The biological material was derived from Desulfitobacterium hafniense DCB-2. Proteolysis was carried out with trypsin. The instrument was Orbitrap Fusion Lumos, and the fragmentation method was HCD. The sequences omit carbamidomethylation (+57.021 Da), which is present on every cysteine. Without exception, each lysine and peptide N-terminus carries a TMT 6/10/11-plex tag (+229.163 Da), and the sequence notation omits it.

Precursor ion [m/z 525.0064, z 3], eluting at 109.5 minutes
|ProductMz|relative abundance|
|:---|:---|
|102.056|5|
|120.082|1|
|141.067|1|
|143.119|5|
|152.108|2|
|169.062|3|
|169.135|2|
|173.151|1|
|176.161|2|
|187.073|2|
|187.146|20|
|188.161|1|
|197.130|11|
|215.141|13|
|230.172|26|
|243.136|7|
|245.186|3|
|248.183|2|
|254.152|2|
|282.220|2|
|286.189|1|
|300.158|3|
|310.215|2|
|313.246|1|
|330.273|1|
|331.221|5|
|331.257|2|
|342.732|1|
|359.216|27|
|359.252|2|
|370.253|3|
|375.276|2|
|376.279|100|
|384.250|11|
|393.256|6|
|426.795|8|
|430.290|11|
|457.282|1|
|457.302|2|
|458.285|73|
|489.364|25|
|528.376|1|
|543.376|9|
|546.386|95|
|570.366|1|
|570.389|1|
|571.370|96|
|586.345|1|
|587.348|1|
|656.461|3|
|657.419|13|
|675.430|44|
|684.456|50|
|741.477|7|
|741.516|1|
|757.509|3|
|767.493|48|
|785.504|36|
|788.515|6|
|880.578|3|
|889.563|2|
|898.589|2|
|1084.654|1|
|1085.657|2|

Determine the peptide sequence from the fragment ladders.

The precursor's neutral mass is 1571.997 Da, given m/z 525.0064 and charge 3+.

y series, C-terminal residue first, counted from water plus a proton (19.018):
y1 376.279: +357.261 = K(+229.16)
y2 489.364: +113.085 = L/I
y3 546.386: +57.022 = G
y4 675.430: +129.044 = E
y5 788.515: +113.085 = L/I
y6 889.563: +101.048 = T
Interval from the last y ion to the full peptide (MH+): 683.44 = an open gap

b series (read from the N-terminus; start 1.007, a proton):
b1 359.216: +358.209 = E with the terminal +229.16
b2 458.285: +99.069 = V
b3 571.370: +113.085 = L/I
b4 684.456: +113.086 = L/I
b5 785.504: +101.048 = T
b6 898.589: +113.085 = L/I
b 1084.654: +186.065 = a gap that could be W, or A + D, or E + G
Last b ion to MH+ minus water: 470.34 = a gap that could be K(+229.16) + L/I

The matched peptide reads EVILTIEGLK and has a calculated mass of 1571.990 Da. The mass differences alone cannot distinguish L from I.

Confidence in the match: almost certain
Assignments: 376.279 y1 | 489.364 y2 | 245.186 y2²⁺ | 546.386 y3 | 675.430 y4 | 788.515 y5 | 889.563 y6 | 359.216 b1 | 458.285 b2 | 571.370 b3 | 684.456 b4 | 785.504 b5 | 898.589 b6 | 1084.654 b8 | 359.252 y1-NH3 | 528.376 y3-H2O | 657.419 y4-H2O | 767.493 b5-H2O | 880.578 b6-H2O | 331.221 a1 | 430.290 a2 | 543.376 a3 | 656.461 a4 | 757.509 a5 | 169.062 internal EG-H2O | 187.073 internal EG | 187.146 internal LT-CO | 197.130 internal LT-H2O | 215.141 internal LT | 243.136 internal IE | 300.158 internal IEG | 102.056 imm. E | 230.172 tag ion | 1085.657 b8 iso1